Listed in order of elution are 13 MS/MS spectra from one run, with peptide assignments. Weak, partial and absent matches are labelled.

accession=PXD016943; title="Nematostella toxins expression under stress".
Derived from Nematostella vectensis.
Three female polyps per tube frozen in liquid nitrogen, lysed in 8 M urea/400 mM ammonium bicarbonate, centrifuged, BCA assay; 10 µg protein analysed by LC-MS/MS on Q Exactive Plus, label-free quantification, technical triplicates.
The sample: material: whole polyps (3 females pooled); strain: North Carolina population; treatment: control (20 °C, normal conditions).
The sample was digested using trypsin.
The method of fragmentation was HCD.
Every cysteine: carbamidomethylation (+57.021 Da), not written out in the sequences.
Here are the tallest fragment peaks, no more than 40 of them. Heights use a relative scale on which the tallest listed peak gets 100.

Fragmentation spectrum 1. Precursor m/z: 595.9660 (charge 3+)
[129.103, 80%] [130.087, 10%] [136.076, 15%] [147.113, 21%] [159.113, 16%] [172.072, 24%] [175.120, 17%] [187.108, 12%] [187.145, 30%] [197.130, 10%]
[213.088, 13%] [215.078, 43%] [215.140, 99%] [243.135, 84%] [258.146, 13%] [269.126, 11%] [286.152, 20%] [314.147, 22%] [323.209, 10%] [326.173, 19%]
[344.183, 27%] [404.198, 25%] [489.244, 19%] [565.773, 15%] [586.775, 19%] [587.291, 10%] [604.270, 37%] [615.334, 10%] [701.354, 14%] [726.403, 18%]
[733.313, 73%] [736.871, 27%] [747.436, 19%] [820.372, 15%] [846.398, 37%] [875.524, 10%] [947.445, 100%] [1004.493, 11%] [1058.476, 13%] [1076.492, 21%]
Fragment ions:
- 147.113: y1 +K
- 404.198: y3 +PC
- 726.403: y6 +PPK
- 615.334: y10++
- 701.354: y12++ +GD
- 736.871: y13++ +A
- 215.078: b2 +[+43.0058]-GN
- 314.147: b3 +V
- 129.103: y1-H2O
- 130.087: y1-NH3
- 286.152: a3
- 323.209: internal PPK
Interpretation: [+43.0058]-GNVAGDFKNNPPKPCK (35%); or something unlisted (65%)

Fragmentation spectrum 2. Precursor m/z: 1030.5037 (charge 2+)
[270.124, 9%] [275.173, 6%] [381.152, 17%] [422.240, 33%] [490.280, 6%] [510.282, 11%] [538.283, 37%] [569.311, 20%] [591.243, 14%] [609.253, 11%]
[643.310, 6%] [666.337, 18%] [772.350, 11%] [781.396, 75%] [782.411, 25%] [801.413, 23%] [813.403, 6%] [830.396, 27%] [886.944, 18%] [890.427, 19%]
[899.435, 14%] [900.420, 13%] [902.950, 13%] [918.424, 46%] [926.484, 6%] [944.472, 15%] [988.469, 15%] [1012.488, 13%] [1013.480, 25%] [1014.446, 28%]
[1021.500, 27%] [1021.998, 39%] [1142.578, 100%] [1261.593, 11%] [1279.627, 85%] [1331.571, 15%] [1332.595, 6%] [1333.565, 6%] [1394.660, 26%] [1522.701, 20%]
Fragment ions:
- 490.280: y4
- 781.396: y7 +PGH
- 944.472: y8 +Y
- 1142.578: y10 +PT
- 1279.627: y11 +H
- 1394.660: y12 +D
- 1522.701: y13 +Q
- 830.396: y14++ +H
- 886.944: y15++ +I
- 538.283: b4
- 666.337: b5 +Q
- 918.424: b7 +DH
- 899.435: b15++
- 270.124: b2-H2O
- 900.420: b7-H2O
- 1261.593: b10-H2O
- 890.427: b15-H2O++
- 510.282: a4
- 1021.500: p-H2O++
- 1021.998: p-NH3++
- 381.152: internal HQD
Interpretation: WTIHQDHPTYPGHARPF (99%)
PTMs: none

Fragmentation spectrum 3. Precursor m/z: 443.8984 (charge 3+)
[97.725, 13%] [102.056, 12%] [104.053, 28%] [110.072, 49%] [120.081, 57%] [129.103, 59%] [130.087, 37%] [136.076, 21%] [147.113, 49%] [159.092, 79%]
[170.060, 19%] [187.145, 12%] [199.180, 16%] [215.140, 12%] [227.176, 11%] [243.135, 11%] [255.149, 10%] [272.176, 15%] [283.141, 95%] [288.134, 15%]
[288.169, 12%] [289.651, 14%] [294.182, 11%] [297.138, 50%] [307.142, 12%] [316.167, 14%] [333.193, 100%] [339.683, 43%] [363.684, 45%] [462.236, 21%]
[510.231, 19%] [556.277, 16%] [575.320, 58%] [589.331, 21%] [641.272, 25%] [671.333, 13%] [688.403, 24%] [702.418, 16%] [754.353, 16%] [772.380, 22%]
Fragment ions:
- 147.113: y1 +K
- 333.193: y2 +W
- 462.236: y3 +E
- 575.320: y4 +L
- 688.403: y5 +L
- 510.231: b4
- 641.272: b5 +M
- 754.353: b6 +L
- 129.103: y1-H2O
- 130.087: y1-NH3
- 316.167: y2-NH3
- 199.180: internal LL-CO
- 215.140: internal LE-CO
- 227.176: internal LL
- 243.135: internal LE
- 102.056: imm E
- 104.053: imm M
- 110.072: imm H
- 159.092: imm W
Interpretation: HKDEMLLEWK picked at isotope +1 (99%)
PTMs: none
Protein match: Spectrin beta chain (NEMVEDRAFT_v1g165235, A7S1C0)
Location: 1978-1987

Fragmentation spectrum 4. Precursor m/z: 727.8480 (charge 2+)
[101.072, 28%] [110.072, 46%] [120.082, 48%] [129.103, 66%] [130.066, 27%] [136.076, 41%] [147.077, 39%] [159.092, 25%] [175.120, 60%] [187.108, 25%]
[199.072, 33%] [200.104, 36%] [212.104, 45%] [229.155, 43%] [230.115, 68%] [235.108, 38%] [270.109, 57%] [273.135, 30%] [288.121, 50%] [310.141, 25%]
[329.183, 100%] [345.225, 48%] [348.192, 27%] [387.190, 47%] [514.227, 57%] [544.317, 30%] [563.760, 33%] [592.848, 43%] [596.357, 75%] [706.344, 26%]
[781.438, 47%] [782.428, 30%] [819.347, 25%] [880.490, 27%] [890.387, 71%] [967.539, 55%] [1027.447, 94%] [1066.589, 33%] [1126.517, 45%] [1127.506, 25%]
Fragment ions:
- 175.120: y1 +R
- 345.225: y3 +LG
- 819.347: y7
- 890.387: y8 +A
- 1027.447: y9 +H
- 514.227: y9++
- 1126.517: y10 +V
- 563.760: y10++
- 230.115: b2 +[+43.0058]-SV
- 329.183: b3 +V
- 212.104: b2-H2O
- 110.072: imm H
Interpretation: [+43.0058]-SVVVHADEDDLGR (85%); or something unlisted (15%)
PTMs: carbamylation on the N-terminus
Protein match: Superoxide dismutase [Cu-Zn] (NEMVEDRAFT_v1g165732, A7S2P2)
Location: 117-129

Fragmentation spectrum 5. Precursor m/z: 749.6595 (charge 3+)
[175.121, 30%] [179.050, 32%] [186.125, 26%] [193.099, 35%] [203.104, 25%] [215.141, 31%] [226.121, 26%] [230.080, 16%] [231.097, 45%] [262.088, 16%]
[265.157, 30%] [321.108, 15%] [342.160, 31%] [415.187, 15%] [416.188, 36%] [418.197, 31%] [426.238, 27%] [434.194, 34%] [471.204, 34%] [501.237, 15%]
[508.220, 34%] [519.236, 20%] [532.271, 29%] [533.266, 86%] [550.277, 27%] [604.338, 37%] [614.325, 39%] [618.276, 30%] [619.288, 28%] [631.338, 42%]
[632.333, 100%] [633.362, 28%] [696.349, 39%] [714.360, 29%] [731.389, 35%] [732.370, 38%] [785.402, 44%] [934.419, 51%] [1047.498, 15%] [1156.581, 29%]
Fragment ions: no assignments
Interpretation: no reliable match

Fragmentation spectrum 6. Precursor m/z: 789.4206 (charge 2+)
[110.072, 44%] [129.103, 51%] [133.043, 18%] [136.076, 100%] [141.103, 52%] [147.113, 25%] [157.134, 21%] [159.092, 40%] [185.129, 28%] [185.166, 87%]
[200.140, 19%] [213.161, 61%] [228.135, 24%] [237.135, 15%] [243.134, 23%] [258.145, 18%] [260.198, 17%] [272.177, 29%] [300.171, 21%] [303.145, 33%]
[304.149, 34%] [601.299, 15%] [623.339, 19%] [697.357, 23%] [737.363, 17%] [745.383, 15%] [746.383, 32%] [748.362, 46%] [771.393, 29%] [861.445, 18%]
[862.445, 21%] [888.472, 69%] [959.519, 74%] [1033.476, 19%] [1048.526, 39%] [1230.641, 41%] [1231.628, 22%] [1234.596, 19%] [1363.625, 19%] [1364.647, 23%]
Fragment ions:
- 147.113: y1 +K
- 260.198: y2 +I
- 888.472: y8
- 959.519: y9 +A
- 1230.641: y12 +N[+0.9840]GV
- 697.357: y13++ +Y
- 185.129: b2 +LA
- 129.103: y1-H2O
- 601.299: b6-H2O
- 157.134: a2
- 228.135: internal GVA
- 136.076: imm Y
Interpretation: LAYN[+0.9840]GVAGNTEVQIK (85%); or something unlisted (15%)
PTMs: deamidation on N4
Protein match: Uncharacterized protein (NEMVEDRAFT_v1g243062, A7S5T7)
Location: 58-72

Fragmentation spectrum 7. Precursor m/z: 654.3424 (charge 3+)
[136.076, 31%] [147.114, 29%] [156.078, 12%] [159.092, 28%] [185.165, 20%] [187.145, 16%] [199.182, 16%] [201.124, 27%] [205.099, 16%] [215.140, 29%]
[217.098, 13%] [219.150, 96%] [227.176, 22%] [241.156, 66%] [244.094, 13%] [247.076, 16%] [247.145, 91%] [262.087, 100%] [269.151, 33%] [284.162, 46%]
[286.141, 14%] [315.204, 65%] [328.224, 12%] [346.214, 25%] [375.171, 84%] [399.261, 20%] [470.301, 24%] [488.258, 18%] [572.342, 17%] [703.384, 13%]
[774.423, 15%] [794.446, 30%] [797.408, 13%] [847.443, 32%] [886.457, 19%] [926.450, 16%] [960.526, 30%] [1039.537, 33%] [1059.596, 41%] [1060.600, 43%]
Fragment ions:
- 147.114: y1 +K
- 315.204: y3 +PA
- 572.342: y6 +SGI
- 703.384: y7 +M
- 774.423: y8 +A
- 886.457: b8
- 201.124: y2-NH3
- 1039.537: b10-NH3
Interpretation: KLAELSEDLGEAMSGIPAK picked at isotope +2 (90%)
PTMs: none
Protein match: pyridoxal 5'-phosphate synthase (glutamine hydrolyzing) (NEMVEDRAFT_v1g194582, A7SXL5)
Location: 298-316

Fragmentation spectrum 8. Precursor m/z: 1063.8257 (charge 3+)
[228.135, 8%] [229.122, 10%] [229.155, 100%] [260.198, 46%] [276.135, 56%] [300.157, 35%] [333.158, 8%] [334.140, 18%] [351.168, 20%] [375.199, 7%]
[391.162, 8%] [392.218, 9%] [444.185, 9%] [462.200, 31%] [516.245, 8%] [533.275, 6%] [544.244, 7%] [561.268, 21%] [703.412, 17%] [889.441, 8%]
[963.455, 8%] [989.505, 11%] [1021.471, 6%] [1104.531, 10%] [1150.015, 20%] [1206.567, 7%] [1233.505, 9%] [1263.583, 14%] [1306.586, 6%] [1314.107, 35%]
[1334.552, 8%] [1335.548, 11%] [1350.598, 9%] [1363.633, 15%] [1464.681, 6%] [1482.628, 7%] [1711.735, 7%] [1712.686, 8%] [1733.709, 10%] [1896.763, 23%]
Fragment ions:
- 260.198: y2 +IK
- 703.412: y6
- 989.505: y9 +NGD
- 1104.531: y10 +D
- 1350.598: y12 +MD
- 963.455: y17++
- 1150.015: y20++ +EED
- 1206.567: y21++ +I
- 1263.583: y22++ +N
- 1314.107: y23++ +T
- 1363.633: y24++ +V
- 334.140: b3 +ADF
- 462.200: b4 +Q
- 561.268: b5 +V
- 889.441: b8 +TNI
- 1482.628: b13
- 444.185: b4-H2O
- 544.244: b5-NH3
- 533.275: a5
- 228.135: internal QV
- 276.135: internal FQ
- 300.157: internal ADI
- 391.162: internal DFQ
Interpretation: ADFQVTNIEEDGYLELMDDNGDTRADIK picked at isotope +2 (90%)
PTMs: none
Protein match: Eukaryotic translation initiation factor 5A (NEMVEDRAFT_v1g176002, A7T0N1)
Location: 90-117

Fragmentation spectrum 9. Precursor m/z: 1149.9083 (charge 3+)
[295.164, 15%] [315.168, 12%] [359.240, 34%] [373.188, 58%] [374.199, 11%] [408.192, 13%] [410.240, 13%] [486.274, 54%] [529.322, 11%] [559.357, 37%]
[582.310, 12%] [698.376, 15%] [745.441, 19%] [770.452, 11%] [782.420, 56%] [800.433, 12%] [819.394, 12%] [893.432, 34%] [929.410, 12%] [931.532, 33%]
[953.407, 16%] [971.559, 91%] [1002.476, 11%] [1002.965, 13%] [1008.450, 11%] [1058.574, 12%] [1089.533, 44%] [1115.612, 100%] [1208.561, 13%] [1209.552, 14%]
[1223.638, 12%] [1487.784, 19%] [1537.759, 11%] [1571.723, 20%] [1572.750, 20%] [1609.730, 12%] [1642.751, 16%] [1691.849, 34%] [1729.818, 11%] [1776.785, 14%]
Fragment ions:
- 359.240: y3 +ALR
- 559.357: y5 +TV
- 971.559: y9
- 486.274: y9++
- 1058.574: y10 +S
- 1115.612: y11 +G
- 1487.784: y15
- 1691.849: y17 +GF
- 1642.751: b15
- 1089.533: b10-H2O
- 1571.723: b31-NH3++
Interpretation: N[+0.9840]VPELHDSLTNYSGNLGFGSDIGSPESVTVALR picked at isotope +1 (35%); or NVPELHDSLTN[+0.9840]YSGNLGFGSDIGSPESVTVALR picked at isotope +1 (20%); or NVPELHDSLTNYSGN[+0.9840]LGFGSDIGSPESVTVALR picked at isotope +1 (20%); or NVPELHDSLTNYSGNLGFGSDIGSPESVTVALR picked at isotope +2 (15%)
Protein match: Ubiquitin carboxyl-terminal hydrolase (NEMVEDRAFT_v1g189407, A7SFZ8)
Location: 125-157

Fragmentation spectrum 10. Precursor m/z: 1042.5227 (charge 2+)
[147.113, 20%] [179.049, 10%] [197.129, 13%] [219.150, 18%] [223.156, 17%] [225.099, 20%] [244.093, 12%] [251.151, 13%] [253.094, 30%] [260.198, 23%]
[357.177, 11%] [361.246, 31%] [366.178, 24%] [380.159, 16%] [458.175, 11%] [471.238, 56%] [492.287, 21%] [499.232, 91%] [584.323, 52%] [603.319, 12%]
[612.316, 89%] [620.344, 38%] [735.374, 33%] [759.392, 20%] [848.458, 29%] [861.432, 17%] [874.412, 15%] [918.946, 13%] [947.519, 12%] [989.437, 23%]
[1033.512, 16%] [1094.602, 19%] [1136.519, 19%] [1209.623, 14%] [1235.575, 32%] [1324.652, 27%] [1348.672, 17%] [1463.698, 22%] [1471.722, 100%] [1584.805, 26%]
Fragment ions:
- 147.113: y1 +K
- 260.198: y2 +L
- 361.246: y3 +T
- 492.287: y4 +M
- 620.344: y5 +Q
- 735.374: y6 +D
- 848.458: y7 +I
- 947.519: y8 +V
- 1094.602: y9 +F
- 1209.623: y10 +D
- 1324.652: y11 +D
- 1471.722: y12 +F
- 1584.805: y13 +I
- 861.432: y14++ +H
- 918.946: y15++ +D
- 499.232: b4
- 612.316: b5 +I
- 759.392: b6 +F
- 874.412: b7 +D
- 989.437: b8 +D
- 1136.519: b9 +F
- 1235.575: b10 +V
- 1348.672: b11 +I
- 1463.698: b12 +D
- 603.319: y5-NH3
- 219.150: a2
- 471.238: a4
- 584.323: a5
- 1033.512: p-NH3++
- 223.156: internal HI-CO
- 225.099: internal DH-CO
- 244.093: internal DQ
- 251.151: internal HI
- 253.094: internal DH
- 357.177: internal IDQ
- 366.178: internal DHI
Interpretation: FVDHIFDDFVIDQMTLK picked at isotope +1 (99%)
PTMs: none
Protein match: Dolichyl-diphosphooligosaccharide--protein glycosyltransferase subunit 1 (NEMVEDRAFT_v1g241029, A7RVR9)
Location: 350-366

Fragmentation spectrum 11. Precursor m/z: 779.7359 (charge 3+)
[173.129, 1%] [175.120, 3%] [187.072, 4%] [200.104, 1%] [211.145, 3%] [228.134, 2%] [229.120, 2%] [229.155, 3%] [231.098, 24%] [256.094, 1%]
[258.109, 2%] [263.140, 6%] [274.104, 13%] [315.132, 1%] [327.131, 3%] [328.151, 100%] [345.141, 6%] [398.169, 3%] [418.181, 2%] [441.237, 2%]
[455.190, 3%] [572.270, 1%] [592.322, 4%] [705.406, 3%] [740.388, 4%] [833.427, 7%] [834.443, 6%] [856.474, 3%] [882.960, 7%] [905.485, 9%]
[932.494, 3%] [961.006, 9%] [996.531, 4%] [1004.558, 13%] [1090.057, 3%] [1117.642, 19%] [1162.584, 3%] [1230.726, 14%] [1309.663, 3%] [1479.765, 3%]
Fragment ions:
- 1162.584: y9
- 1309.663: y10 +F
- 1479.765: y12 +GL
- 740.388: y12++
- 833.427: y13++ +W
- 882.960: y14++ +V
- 932.494: y15++ +V
- 961.006: y16++ +G
- 996.531: y17++ +A
- 274.104: b3 +SAD
- 345.141: b4 +A
- 572.270: b7 +AGV
- 256.094: b3-H2O
- 327.131: b4-H2O
- 398.169: b5-H2O
- 455.190: b6-H2O
- 200.104: internal AAG
- 228.134: internal AGV
- 258.109: internal ADA
- 315.132: internal DAAG
Interpretation: SADAAGVVWGLFNDMKEELRK picked at isotope +1 (90%)
PTMs: none
Protein match: Uncharacterized protein (NEMVEDRAFT_v1g248894, A8DVA3)
Location: 40-60

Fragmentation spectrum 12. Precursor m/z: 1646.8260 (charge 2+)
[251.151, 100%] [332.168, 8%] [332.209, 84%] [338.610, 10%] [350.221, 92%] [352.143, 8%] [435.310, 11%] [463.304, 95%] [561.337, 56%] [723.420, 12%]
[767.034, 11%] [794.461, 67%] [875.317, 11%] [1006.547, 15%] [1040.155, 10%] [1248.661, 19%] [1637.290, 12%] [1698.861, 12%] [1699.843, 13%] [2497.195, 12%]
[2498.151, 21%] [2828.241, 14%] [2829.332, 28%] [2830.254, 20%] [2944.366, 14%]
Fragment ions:
- 561.337: y5
- 1248.661: y11
- 1698.861: y15
- 251.151: b2 +HL
- 350.221: b3 +V
- 463.304: b4 +L
- 723.420: b6 +PY
- 794.461: b7 +A
- 1006.547: b9 +PD
- 332.209: b3-H2O
- 435.310: a4
- 1637.290: p-NH3++
Interpretation: HLVLPYAPDSPTGEDFSTDTMNIIDSVLSR picked at isotope +2 (90%)
PTMs: none
Protein match: Uncharacterized protein (NEMVEDRAFT_v1g245263, A7SH96)
Location: 425-454

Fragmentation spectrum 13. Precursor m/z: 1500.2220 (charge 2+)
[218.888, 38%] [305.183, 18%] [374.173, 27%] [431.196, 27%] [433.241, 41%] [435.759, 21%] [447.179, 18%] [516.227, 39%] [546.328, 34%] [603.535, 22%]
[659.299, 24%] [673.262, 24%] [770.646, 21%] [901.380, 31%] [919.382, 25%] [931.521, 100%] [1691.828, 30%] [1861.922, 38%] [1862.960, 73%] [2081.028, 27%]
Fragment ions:
- 305.183: y3 +SAK
- 433.241: y4 +Q
- 546.328: y5 +I
- 931.521: y9
- 1691.828: y16
- 1861.922: y18 +GL
- 919.382: b8
- 673.262: b6-H2O
- 901.380: b8-H2O
- 374.173: internal PFE
- 431.196: internal GPFE
Interpretation: EMGPFEEVFAGLEEMNSAVSNALIQSAK picked at isotope +1 (90%)
PTMs: none
Protein match: Uncharacterized protein (NEMVEDRAFT_v1g248025, A7SXZ3)
Location: 71-98